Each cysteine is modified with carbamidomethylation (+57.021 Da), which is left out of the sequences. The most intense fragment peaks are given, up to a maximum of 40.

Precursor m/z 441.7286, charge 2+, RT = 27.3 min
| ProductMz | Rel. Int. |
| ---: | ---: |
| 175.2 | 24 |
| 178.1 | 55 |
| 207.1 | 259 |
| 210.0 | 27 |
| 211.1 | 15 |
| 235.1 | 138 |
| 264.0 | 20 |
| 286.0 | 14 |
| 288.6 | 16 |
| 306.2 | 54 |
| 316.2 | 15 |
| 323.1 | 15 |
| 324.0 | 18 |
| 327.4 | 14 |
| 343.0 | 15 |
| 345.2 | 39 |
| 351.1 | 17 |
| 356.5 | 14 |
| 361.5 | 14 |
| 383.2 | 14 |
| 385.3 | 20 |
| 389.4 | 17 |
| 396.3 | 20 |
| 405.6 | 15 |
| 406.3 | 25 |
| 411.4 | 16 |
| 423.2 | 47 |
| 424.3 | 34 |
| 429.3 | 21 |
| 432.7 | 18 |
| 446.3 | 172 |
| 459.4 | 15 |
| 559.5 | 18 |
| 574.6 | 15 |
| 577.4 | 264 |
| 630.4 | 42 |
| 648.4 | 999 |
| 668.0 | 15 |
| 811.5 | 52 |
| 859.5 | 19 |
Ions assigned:
175.2,y1 +R
345.2,y3 +GL
446.3,y4 +T
577.4,y5 +M
648.4,y6 +A
811.5,y7 +Y
406.3,y7²⁺
235.1,b2 +AY
306.2,b3 +A
429.3,y4-NH3
630.4,y6-H2O
207.1,a2
Proposed peptides:
* AYAMTGLR 0.99
Calculated monoisotopic mass: 881.4429 Da
Error: -0.3 ppm
Backbone bonds with an ion: 6 of 7
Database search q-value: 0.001
Neutral mass: 881.443 Da
Order not shown by the fragments: G6-L7

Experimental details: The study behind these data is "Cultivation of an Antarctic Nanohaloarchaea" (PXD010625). Enzymatic digestion was performed using trypsin. MS used: Orbitrap Fusion Lumos. The fragment scans are low resolution (about ±0.5 m/z).